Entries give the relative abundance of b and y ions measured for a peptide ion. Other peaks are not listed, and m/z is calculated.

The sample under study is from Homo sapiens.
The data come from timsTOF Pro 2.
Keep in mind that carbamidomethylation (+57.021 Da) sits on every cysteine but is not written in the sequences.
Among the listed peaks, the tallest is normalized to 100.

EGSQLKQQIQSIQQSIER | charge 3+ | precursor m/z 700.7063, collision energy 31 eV
```text
570.8040=100 <b10++>
450.2327=95 <b8++>
504.2776=91 <y4+>
960.5109=86 <y8+>
386.2034=73 <b7++>
614.3200=71 <b11++>
760.3948=65 <y6+>
632.3362=54 <y5+>
957.5238=48 <y16++>
380.7010=46 <y6++>
417.2456=44 <y3+>
899.4581=44 <b8+>
1088.5695=44 <y9+>
304.1616=43 <y2+>
793.4365=38 <y13++>
601.3304=37 <y10++>
515.2460=31 <b5+>
506.7747=28 <b9++>
1201.6536=28 <y10+>
480.7591=27 <y8++>
544.7884=27 <y9++>
771.3995=25 <b7+>
1329.7122=24 <y11+>
643.3409=23 <b6+>
963.5000=23 <b17++>
849.9785=22 <y14++>
1140.6007=15 <b10+>
1227.6328=15 <b11+>
986.0345=13 <y17++>
873.4789=11 <y7+>
```

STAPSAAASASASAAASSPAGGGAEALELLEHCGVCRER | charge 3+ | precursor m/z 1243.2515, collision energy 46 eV
```text
902.4214=100 <b11+>
515.2460=71 <b6+>
1457.1825=49 <y29++>
1607.2543=27 <y33++>
815.3893=24 <b10+>
1299.1134=22 <y25++>
```

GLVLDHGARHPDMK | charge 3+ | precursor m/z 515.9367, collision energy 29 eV
```text
524.7589=100 <y9++>
638.8144=84 <y11++>
582.2723=67 <y10++>
911.4516=59 <y8+>
392.2001=52 <y6++>
634.8284=47 <b12++>
490.2330=47 <y4+>
688.3486=41 <y12++>
278.1533=38 <y2+>
270.1812=35 <b3+>
635.3511=35 <b6+>
783.3930=32 <y6+>
498.2922=23 <b5+>
528.7885=18 <b10++>
1276.6215=16 <y11+>
393.1802=15 <y3+>
456.2294=15 <y8++>
700.3486=15 <b13++>
854.4301=13 <y7+>
627.2919=8 <y5+>
1048.5105=7 <y9+>
383.2653=6 <b4+>
919.5108=6 <b9+>
```